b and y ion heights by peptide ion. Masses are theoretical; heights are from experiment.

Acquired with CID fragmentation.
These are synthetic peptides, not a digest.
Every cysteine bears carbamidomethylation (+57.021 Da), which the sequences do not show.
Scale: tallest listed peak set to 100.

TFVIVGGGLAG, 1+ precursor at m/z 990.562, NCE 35
431.225;2 y6,
461.276;1 b4,
530.293;4 y7,
560.344;4 b5,
617.366;1 b6,
643.377;4 y8,
674.387;2 b7,
731.409;14 b8,
742.446;2 y9,
844.493;61 b9,
889.514;1 y10,
915.530;100 b10

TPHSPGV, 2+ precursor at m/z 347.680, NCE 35
118.086;38 y1,
175.108;20 y2,
199.108;8 b2,
260.629;6 b5²⁺,
272.160;58 y3,
289.140;14 b6²⁺,
297.156;34 y6²⁺,
336.167;42 b3,
359.193;17 y4,
423.199;35 b4,
496.251;12 y5,
520.251;13 b5,
577.273;100 b6,
593.304;25 y6

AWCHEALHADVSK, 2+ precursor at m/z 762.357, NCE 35
234.145;6 y2,
258.124;6 b2,
328.672;6 y6²⁺,
333.213;18 y3,
378.150;9 b6²⁺,
385.214;4 y7²⁺,
418.154;16 b3,
448.240;16 y4,
485.254;6 y9²⁺,
503.222;19 b8²⁺,
519.277;31 y5,
538.740;4 b9²⁺,
553.783;22 y10²⁺,
555.213;10 b4,
596.254;44 b10²⁺,
633.798;100 y11²⁺,
645.788;44 b11²⁺,
656.336;49 y6,
684.256;35 b5,
689.304;35 b12²⁺,
726.838;40 y12²⁺,
755.293;16 b6,
769.420;13 y7,
840.457;60 y8,
868.377;37 b7,
969.500;38 y9,
1005.436;29 b8,
1076.473;19 b9,
1106.559;59 y10,
1191.500;50 b10,
1266.590;10 y11,
1290.568;37 b11,
1377.600;6 b12